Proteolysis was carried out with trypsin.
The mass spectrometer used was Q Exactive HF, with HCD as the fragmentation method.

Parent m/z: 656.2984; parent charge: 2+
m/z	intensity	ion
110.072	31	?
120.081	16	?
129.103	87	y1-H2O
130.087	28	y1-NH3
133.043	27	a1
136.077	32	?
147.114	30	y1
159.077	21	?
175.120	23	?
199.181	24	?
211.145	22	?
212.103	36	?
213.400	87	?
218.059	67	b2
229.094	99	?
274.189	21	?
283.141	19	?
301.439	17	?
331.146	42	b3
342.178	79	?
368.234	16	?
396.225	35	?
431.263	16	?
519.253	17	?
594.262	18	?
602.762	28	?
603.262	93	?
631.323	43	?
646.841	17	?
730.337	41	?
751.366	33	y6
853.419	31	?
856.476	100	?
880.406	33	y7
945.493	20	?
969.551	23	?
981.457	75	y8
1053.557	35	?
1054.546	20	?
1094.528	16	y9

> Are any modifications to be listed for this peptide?
Yes, record carbamidomethylation on C1 and carbamidomethylation on C9.

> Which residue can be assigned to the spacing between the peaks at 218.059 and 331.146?
The gap equals 113.087 and corresponds to leucine or isoleucine (L/I), which has a residue mass of 113.084.

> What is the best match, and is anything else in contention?
C[Carbamidomethyl]GLTETETC[Carbamidomethyl]LK
Certainty: 0.99